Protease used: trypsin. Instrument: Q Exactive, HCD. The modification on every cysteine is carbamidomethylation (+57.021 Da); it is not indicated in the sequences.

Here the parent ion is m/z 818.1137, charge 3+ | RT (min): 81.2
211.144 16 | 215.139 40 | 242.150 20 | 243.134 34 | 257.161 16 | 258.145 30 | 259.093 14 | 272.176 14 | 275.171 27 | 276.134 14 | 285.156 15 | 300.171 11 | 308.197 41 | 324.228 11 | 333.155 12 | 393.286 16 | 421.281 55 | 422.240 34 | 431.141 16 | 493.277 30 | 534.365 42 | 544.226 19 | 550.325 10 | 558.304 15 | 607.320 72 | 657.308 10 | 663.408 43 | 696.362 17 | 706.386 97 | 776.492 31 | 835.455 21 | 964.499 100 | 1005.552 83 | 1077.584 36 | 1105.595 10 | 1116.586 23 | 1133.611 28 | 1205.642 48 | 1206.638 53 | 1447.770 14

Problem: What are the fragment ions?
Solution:
- 275.17: y2 +QK
- 422.24: y3 +F
- 493.28: y4 +A
- 607.32: y5 +N
- 706.39: y6 +V
- 1005.55: y8 +WL
- 1133.61: y9 +Q
- 1105.60: y19^2+
- 243.13: b2 +IE
- 550.33: b5 +PPL
- 663.41: b6 +I
- 776.49: b7 +I
- 1077.58: b10 +GDE
- 1447.77: b13 +EIQ
- 257.16: y2-18
- 258.15: y2-17
- 1116.59: y9-17
- 215.14: a2
- 211.14: int(PL)
- 242.15: int(IQ)
- 259.09: int(EE)
- 272.18: int(WL-28)
- 276.13: int(FQ)
- 285.16: int(VNA)
- 300.17: int(WL)
- 308.20: int(PPL)
- 324.23: int(PLI)
- 333.16: int(NAF)
- 421.28: int(PPLI)
- 431.14: int(GDEE)
- 534.37: int(PPLII)

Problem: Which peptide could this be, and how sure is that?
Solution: IEPPLIIGDEEIQWLVNAFQK
Certainty: 99%

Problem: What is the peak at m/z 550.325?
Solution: m/z 550.325 is b5: the first 5 residues (IEPPL), charge 1+.

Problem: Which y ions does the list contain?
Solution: y2, y3, y4, y5, y6, y8, y9 and y19.

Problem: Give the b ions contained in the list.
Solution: b2, b5, b6, b7, b10 and b13.

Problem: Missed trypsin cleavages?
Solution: Zero.